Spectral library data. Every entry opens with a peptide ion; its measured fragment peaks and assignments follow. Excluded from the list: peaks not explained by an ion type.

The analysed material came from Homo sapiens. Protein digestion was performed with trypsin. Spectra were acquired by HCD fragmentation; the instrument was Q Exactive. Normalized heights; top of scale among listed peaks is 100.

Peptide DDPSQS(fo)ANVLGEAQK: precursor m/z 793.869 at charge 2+
101.071[31] "imm. Q"
129.102[21] "y1-H2O"
130.086[18] "y1-NH3"
147.113[31] "y1"
157.097[37] "int PS-CO"
167.081[20] "int PS-H2O"
185.092[47] "int PS"
187.071[9] "int S(fo)A"
198.087[6] "int SQ-H2O"
200.103[11] "int AQ"
203.065[14] "a2"
216.097[11] "int SQ"
231.061[15] "b2"
257.161[14] "y2-H2O"
258.108[10] "int GEA"
258.144[23] "y2-NH3"
275.171[20] "y2"
295.140[39] "int PSQ-H2O"
310.103[9] "b3-H2O"
313.150[35] "int PSQ"
328.113[11] "b3"
346.208[56] "y3"
371.192[8] "int LGEA"
397.134[8] "b4-H2O"
400.182[9] "int S(fo)ANV"
415.146[10] "b4"
428.176[7] "int DPSQ"
475.250[19] "y4"
514.262[6] "y5-H2O"
525.191[8] "b5-H2O"
532.272[100] "y5"
577.791[7] "y11-H2O(2+)"
613.253[9] "int PSQS(fo)AN"
645.355[80] "y6"
670.325[10] "y13-NH3(2+)"
678.839[29] "y13(2+)"
744.423[27] "y7"
858.465[30] "y8"
929.505[23] "y9"
942.372[6] "b9"
1026.514[15] "y10-H2O"
1044.532[61] "y10"
1155.559[19] "y11-NH3"
1172.588[22] "y11"
1242.582[7] "y12-NH3"
1259.621[45] "y12"
Estimated confidence: 0.90

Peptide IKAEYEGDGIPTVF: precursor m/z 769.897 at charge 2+
102.055[29] "imm. E"
120.081[100] "imm. F"
136.076[78] "imm. Y"
166.086[23] "y1"
242.186[7] "b2"
265.155[31] "y2"
280.165[38] "int PTV-H2O"
298.176[18] "int PTV"
350.135[9] "int YEG"
463.256[36] "y4"
734.373[7] "b6"
906.418[9] "b8"
945.427[7] "b9-H2O"
963.440[31] "b9"
1058.519[11] "b10-H2O"
1256.624[7] "b12-H2O"
Estimated confidence: 0.99

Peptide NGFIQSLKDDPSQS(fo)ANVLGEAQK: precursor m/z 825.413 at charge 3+
101.072[22] "imm. Q"
102.055[12] "imm. E"
120.081[100] "imm. F"
129.103[74] "y1-H2O"
130.087[10] "y1-NH3"
144.077[8] "a2"
147.113[18] "y1"
171.113[7] "int LG"
172.072[27] "b2"
185.092[6] "int PS"
187.072[13] "int S(fo)A"
198.088[6] "int QS-H2O"
200.103[9] "int AQ"
216.099[7] "int QS"
242.150[8] "int IQ"
244.093[10] "int QS(fo)"
257.161[6] "y2-H2O"
258.145[11] "y2-NH3"
275.171[6] "y2"
300.154[9] "int LGE"
302.112[9] "b3-NH3"
319.140[70] "b3"
329.182[8] "y3-NH3"
346.209[15] "y3"
359.157[8] "int KDD"
532.273[29] "y5"
645.357[25] "y6"
744.430[8] "y7"
858.465[9] "y8"
929.503[6] "y9"
1044.530[9] "y10"
1118.549[7] "b10"
1356.671[9] "y13"
Estimated confidence: 0.85